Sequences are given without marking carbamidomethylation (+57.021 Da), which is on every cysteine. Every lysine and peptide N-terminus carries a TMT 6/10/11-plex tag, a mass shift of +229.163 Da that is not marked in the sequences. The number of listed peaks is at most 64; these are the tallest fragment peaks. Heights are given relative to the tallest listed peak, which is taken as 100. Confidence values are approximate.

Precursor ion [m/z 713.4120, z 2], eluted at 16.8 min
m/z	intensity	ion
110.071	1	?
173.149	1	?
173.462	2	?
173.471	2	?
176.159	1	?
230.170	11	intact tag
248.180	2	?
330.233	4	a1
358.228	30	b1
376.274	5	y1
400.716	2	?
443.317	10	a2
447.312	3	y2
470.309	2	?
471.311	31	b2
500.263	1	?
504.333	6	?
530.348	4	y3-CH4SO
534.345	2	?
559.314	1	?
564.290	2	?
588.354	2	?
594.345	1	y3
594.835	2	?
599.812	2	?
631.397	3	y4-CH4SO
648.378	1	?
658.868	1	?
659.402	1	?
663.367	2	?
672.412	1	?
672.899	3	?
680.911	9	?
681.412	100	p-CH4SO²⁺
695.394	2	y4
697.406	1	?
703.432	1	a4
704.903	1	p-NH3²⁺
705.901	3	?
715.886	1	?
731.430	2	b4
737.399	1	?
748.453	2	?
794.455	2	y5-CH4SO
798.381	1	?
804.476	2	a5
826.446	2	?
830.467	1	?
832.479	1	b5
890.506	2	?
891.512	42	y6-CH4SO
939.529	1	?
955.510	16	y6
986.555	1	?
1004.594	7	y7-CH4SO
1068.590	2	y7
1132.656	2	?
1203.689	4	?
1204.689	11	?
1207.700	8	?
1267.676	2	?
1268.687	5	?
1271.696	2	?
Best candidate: QIPYTM[+15.9949]AK - confident
Molecular formula: C59[13C]8H110N12[15N]2O17S
Error: -0.6 ppm
From protein: Putative mitochondrial phosphate carrier protein (CTHT_0005820, G0RY88)
Position in protein: 178-185
Species: Chaetomium thermophilum
Observed mass: 1424.809 Da

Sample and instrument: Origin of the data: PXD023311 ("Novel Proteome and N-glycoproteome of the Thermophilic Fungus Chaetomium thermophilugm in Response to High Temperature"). This one is from Thermochaetoides thermophila. The sample: strain: CGMCC 3.17990; material: mycelium; medium: CCM medium; time: 3 days growth; temperature: 30, 50 and 55 °C mixed in one TMT set; fraction: 18. Peptides were produced with trypsin as the protease. Tandem mass spectra were obtained on Q Exactive Plus by means of HCD fragmentation.